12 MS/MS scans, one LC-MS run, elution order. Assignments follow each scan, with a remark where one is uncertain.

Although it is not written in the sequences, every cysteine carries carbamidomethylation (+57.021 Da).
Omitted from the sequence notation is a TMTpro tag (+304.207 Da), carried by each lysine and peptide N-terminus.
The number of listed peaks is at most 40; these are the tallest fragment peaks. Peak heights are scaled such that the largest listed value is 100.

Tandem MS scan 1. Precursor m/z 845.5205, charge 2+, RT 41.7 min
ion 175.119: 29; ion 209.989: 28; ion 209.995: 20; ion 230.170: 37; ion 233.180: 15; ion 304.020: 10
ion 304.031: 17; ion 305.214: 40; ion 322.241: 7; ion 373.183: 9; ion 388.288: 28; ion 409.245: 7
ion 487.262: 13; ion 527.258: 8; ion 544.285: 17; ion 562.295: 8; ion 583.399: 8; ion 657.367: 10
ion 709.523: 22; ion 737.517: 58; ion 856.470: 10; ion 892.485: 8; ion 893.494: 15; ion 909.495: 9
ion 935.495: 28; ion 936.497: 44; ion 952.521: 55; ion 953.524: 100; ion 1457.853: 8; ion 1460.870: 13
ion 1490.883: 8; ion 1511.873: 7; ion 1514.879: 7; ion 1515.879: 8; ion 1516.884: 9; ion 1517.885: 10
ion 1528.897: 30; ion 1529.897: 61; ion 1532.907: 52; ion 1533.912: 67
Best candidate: KPPTLGPNTR selected as M+1
Est. probability: 99%
Ion assignments: y(9) 13C 953.524; b(1) 737.517; y(9) 952.521; y(9)-17 13C 936.497; cleaved tag 305.214; y(1) 175.119; y(9)-17 935.495; a(1) 709.523; y(5) 544.285; y(4) 487.262; y(6) 657.367; y(3)-17 373.183; y(5)-17 527.258; int. PPTL 409.245

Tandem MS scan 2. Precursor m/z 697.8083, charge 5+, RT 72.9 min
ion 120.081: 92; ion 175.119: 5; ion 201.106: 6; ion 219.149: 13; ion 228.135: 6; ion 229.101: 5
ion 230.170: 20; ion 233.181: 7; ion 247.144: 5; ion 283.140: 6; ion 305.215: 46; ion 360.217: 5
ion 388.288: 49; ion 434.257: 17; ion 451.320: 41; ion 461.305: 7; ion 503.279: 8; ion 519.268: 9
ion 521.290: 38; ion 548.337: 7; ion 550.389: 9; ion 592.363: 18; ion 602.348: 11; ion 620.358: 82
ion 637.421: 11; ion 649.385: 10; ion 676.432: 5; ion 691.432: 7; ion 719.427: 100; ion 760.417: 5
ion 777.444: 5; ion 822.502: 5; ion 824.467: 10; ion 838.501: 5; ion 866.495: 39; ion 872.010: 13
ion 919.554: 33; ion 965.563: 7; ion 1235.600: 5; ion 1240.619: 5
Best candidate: ESVVFVQTDKPMYKPGQSVK selected as M+1
Est. probability: 99%
Ion assignments: b(4) 719.427; F immonium 120.081; b(3) 620.358; cleaved tag 305.215; y(1) 451.320; b(5) 866.495; b(2) 521.290; y(6) 919.554; a(3) 592.363; b(1) 434.257; y(10)^2+ 872.010; int. VF-28 219.149; y(3) 637.421; b(3)-18 602.348; int. TDK 649.385; int. KPMY 824.467; y(2) 550.389; b(2)-18 503.279; a(4) 691.432; int. DK 548.337; b(6) 965.563; int. VQ 228.135; int. PM-28 201.106; int. PGQ 283.140; int. PM 229.101; int. VF 247.144; a(5) 838.501; int. QTDK 777.444; y(5) 822.502; y(7)^2+ 676.432

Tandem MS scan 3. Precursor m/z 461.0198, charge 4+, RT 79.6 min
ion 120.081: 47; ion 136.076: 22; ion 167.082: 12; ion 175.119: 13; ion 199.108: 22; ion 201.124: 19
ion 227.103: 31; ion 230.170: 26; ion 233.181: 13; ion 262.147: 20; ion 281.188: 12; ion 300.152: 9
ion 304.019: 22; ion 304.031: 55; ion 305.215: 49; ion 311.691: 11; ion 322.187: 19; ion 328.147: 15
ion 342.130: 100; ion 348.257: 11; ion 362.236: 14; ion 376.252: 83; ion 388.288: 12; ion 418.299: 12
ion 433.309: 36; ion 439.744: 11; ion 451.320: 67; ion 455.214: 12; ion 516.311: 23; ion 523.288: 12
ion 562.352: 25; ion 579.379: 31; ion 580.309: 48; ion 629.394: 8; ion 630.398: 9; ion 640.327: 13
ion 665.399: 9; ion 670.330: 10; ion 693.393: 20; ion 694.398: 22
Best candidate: AM[+15.9949]GLPEDLIQK selected as M+2
Est. probability: 99%
Ion assignments: int. PED 342.130; b(1) 376.252; y(1) 451.320; cleaved tag 305.215; b(3) 580.309; y(1)-18 433.309; y(2) 579.379; y(2)-17 562.352; y(6)-18^2+ 516.311; b(4) 13C 694.398; b(4) 693.393; int. LPED 455.214; b(2) 523.288; a(1) 348.257; a(4) 665.399; b(4)-64 13C 630.398; b(4)-64 629.394

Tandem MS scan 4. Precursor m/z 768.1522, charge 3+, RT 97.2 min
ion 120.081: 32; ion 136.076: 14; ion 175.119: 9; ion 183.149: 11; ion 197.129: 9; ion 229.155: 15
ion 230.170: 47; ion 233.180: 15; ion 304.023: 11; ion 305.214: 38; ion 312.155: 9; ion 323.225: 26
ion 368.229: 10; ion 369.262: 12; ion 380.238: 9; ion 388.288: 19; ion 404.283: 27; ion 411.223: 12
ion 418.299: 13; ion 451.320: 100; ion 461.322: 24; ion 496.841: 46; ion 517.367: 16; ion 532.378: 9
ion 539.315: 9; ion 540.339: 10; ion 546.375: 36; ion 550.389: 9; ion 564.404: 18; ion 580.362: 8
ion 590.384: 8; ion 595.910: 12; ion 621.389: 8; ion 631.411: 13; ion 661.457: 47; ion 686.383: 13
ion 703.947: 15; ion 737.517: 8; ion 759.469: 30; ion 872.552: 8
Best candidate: KIAAVVTDSFPLK selected as M+1
Est. probability: 99%
Ion assignments: y(1) 451.320; y(3) 661.457; b(4)^2+ 496.841; cleaved tag 305.214; b(5)^2+ 546.375; F immonium 120.081; b(3)^2+ 461.322; y(2) 564.404; b(8)^2+ 703.947; b(1)^2+ 369.262; b(6)^2+ 595.910; b(1) 737.517

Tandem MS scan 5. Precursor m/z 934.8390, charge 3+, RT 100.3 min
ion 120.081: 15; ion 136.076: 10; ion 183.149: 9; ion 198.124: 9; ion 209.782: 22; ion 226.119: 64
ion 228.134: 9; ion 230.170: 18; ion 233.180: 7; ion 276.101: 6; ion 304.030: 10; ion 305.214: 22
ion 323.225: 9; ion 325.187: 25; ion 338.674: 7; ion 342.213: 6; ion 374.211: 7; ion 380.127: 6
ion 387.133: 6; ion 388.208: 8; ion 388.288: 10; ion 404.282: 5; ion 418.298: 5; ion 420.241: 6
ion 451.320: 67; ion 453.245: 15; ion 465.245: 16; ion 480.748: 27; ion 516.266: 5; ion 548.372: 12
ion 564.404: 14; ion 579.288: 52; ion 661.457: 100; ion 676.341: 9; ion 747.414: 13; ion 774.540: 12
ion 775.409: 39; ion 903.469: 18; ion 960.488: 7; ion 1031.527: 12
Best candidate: CNPVQGAM[+15.9949]YSFPQVQLPLK selected as M+1
Est. probability: 99%
Ion assignments: y(3) 661.457; y(1) 451.320; int. PQ 226.119; b(2) 579.288; b(4) 775.409; int. PVQ 325.187; cleaved tag 305.214; b(5) 903.469; b(1) 465.245; F immonium 120.081; int. PQVQ 453.245; y(2) 564.404; a(4) 747.414; y(4) 774.540; b(7) 1031.527; Y immonium 136.076; int. VQ 228.134; b(3) 676.341; int. PQ-28 198.124; b(6) 960.488; int. GAM[+15.9949] 276.101

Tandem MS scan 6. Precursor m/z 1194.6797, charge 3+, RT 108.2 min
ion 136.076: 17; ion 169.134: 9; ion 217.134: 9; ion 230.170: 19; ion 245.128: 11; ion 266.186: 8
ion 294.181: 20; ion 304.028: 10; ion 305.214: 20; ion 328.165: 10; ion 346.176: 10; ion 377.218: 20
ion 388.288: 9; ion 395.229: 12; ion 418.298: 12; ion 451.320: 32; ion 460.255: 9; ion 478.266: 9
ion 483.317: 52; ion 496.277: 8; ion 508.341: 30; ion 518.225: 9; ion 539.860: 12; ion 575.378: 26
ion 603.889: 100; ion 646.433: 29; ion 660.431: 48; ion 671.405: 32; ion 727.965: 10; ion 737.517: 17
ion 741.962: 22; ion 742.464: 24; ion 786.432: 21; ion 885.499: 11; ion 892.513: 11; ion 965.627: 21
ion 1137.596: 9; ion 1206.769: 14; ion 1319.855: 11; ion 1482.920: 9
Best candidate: KIDIAGIYPPVTTPFTATAEVDYGK selected as M+2
Est. probability: 99%
Ion assignments: b(6)^2+ 603.889; b(3)^2+ 483.317; b(7)^2+ 660.431; y(3) 671.405; y(1) 451.320; y(2) 508.341; b(5)^2+ 575.378; b(8)^2+ 13C 742.464; b(8)^2+ 741.962; y(4) 786.432; b(3) 965.627; int. PPV 294.181; cleaved tag 305.214; Y immonium 136.076; b(1) 737.517; b(6) 1206.769; int. PPVT 395.229; b(4)^2+ 539.860; y(5) 885.499; int. PF 245.128; b(7) 1319.855; int. TPF 346.176; int. TPF-18 328.165; int. PF-28 217.134; b(8) 1482.920; int. PPVTT 496.277

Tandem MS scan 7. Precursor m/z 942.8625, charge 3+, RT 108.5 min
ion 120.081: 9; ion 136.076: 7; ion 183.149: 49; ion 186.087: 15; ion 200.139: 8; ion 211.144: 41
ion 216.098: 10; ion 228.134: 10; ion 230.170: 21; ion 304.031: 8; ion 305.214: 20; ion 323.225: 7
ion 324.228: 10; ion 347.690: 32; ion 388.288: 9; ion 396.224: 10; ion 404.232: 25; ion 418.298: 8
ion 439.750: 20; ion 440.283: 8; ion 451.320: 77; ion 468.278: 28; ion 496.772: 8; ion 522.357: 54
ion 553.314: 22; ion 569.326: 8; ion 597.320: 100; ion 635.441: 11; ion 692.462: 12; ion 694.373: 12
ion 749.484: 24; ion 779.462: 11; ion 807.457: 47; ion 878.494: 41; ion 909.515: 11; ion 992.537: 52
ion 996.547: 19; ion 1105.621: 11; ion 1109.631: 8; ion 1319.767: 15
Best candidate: YEPLANLSTNVPILSCGGLAK selected as M+1
Est. probability: 95%
Ion assignments: b(2) 597.320; y(1) 451.320; y(2) 522.357; b(6) 992.537; int. PL-28 183.149; b(4) 807.457; b(5) 878.494; int. PL 211.144; b(1) 468.278; y(5) 749.484; cleaved tag 305.214; y(7) 996.547; y(10) 1319.767; int. AN 186.087; b(3) 694.373; y(4) 692.462; y(3) 635.441; y(6) 909.515; b(7) 1105.621; a(4) 779.462; int. PIL 324.228; int. PLAN 396.224; int. NL 228.134; int. TN 216.098; y(8) 1109.631; int. NL-28 200.139; a(2) 569.326; a(1) 440.283; Y immonium 136.076

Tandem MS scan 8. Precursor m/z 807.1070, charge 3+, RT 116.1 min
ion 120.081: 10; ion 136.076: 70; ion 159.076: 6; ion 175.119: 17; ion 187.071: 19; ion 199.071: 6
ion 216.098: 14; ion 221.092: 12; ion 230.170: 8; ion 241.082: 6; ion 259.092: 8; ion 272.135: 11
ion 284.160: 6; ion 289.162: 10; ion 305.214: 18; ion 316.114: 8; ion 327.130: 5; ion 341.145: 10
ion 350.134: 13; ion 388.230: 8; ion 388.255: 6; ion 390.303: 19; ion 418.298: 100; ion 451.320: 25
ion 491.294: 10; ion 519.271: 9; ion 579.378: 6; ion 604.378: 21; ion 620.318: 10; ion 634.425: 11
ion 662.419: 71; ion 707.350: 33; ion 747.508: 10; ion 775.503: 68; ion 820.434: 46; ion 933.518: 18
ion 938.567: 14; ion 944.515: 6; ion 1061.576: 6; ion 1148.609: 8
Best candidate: LP[+15.9949]FIYGEESQIISTMVNR selected as M+2
Est. probability: 55%
Other contenders: LPFIYGEESQIISTM[+15.9949]VNR selected as M+2 (confidence 20%)
Ion assignments for the first candidate: b(1) 418.298; Y immonium 136.076; y(7) 820.434; y(6) 707.350; int. GE 187.071; a(1) 390.303; cleaved tag 305.214; y(8) 933.518; y(1) 175.119; int. SQ 216.098; int. YGE 350.134; int. YG 221.092; y(2)-17 272.135; F immonium 120.081; y(5) 620.318; y(2) 289.162; y(4) 519.271; y(3) 388.230; y(10) 1148.609; int. EE 259.092; int. GEE 316.114; int. EE-18 241.082; y(9) 1061.576; int. GE-28 159.076

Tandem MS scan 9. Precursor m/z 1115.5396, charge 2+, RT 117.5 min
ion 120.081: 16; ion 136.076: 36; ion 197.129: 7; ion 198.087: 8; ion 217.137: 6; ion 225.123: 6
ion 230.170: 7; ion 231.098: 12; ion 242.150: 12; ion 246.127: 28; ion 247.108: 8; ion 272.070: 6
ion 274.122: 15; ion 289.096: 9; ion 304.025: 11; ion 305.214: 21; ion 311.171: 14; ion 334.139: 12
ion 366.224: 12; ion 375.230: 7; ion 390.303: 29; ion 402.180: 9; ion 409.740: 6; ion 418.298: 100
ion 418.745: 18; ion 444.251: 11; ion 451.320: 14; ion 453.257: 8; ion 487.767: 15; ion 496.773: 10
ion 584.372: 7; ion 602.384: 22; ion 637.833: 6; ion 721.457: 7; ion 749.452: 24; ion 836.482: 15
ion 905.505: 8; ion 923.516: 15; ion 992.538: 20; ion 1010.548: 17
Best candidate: LPSFSSSYTELQCIMY
Est. probability: 85%
Ion assignments: b(1) 418.298; Y immonium 136.076; a(1) 390.303; int. CI-28 246.127; b(4) 749.452; b(3) 602.384; cleaved tag 305.214; b(7)-18 992.538; b(7) 1010.548; F immonium 120.081; b(5) 836.482; b(6) 923.516; int. CI 274.122; int. TE 231.098; int. LQ 242.150; int. LQC 402.180; int. QC 289.096; b(6)-18 905.505; b(3)-18 584.372; a(4) 721.457

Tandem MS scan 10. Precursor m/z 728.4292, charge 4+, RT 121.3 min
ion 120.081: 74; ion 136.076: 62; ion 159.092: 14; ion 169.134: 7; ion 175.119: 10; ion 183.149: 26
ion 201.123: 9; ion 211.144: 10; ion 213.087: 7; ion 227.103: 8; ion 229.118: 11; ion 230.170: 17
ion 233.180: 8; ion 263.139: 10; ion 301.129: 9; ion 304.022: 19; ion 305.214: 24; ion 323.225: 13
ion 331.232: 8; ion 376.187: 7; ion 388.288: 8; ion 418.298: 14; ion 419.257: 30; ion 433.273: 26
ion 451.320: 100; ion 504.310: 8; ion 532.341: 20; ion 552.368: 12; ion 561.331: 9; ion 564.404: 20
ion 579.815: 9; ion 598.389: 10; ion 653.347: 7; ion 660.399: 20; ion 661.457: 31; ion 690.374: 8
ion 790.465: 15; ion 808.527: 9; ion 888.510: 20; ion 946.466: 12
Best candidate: NLQLDYVDLFLIHYPVPIK selected as M+2
Est. probability: 90%
Ion assignments: y(1) 451.320; F immonium 120.081; Y immonium 136.076; y(3) 661.457; b(1) 419.257; int. PI-28 183.149; cleaved tag 305.214; b(5) 888.510; b(3) 660.399; y(2) 564.404; b(2) 532.341; int. LD 229.118; int. YV 263.139; int. PI 211.144; int. LD-28 201.123; int. HY 301.129; y(3)^2+ 331.232; int. DLF 376.187

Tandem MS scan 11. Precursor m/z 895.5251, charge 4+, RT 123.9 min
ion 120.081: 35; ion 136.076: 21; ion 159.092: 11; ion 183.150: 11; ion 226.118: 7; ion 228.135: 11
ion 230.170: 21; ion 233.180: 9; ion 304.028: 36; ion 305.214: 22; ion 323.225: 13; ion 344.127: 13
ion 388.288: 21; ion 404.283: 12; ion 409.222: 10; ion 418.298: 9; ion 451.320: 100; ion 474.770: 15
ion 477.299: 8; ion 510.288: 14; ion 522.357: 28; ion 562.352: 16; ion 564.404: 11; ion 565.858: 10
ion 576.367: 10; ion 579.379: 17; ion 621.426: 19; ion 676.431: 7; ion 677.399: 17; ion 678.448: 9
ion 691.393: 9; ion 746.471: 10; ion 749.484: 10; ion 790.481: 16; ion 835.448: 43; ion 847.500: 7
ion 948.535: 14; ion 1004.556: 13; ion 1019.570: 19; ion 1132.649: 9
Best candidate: TAVDSGIALLTN[+0.9840]FQVTKLFAEAVQK selected as M+1
Est. probability: 50%
Other contenders: TAVDSGIALLTNFQVTKLFAEAVQK selected as M+2 (confidence 25%); TAVDSGIALLTNFQ[+0.9840]VTKLFAEAVQK selected as M+1 (confidence 15%)
Ion assignments for the first candidate: y(1) 451.320; b(6) 835.448; F immonium 120.081; cleaved tag 305.214; b(8) 1019.570; y(2) 579.379; y(2)-17 562.352; b(7) 948.535; int. QV 228.135; y(4) 749.484; b(3) 576.367; b(9) 1132.649; b(4) 691.393; y(3) 678.448; b(2) 477.299

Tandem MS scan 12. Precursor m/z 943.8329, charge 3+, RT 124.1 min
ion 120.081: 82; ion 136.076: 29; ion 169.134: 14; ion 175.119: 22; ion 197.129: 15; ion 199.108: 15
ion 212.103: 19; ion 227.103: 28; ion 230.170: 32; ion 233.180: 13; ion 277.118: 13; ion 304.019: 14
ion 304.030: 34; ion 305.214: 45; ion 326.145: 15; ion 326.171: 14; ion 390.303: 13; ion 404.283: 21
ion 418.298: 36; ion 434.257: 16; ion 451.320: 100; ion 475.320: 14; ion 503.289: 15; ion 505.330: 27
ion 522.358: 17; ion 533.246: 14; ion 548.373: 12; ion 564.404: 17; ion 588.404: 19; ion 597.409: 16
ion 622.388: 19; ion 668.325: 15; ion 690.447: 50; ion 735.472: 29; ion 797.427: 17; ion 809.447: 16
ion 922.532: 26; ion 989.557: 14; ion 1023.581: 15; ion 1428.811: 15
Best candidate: ESM[+15.9949]GEQTGLFPEVLNMFPVLLR selected as M+2
Est. probability: 55%
Ion assignments: F immonium 120.081; cleaved tag 305.214; y(1) 175.119; b(1) 434.257; y(5) 597.409; b(3) 668.325; y(8) 989.557

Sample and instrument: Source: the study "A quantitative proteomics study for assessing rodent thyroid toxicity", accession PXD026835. Source species: Rattus norvegicus. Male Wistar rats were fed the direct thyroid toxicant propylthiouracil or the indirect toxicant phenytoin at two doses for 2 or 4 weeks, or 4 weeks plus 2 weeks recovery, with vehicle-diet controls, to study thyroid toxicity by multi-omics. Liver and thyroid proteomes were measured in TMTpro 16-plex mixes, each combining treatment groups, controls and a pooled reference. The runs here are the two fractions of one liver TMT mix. Conditions of this sample: strain: Wistar (RjHan:WI), male; material: liver; fraction: 1. The proteins had been digested by trypsin. Instrument used: Q Exactive HF. Fragmentation used: HCD.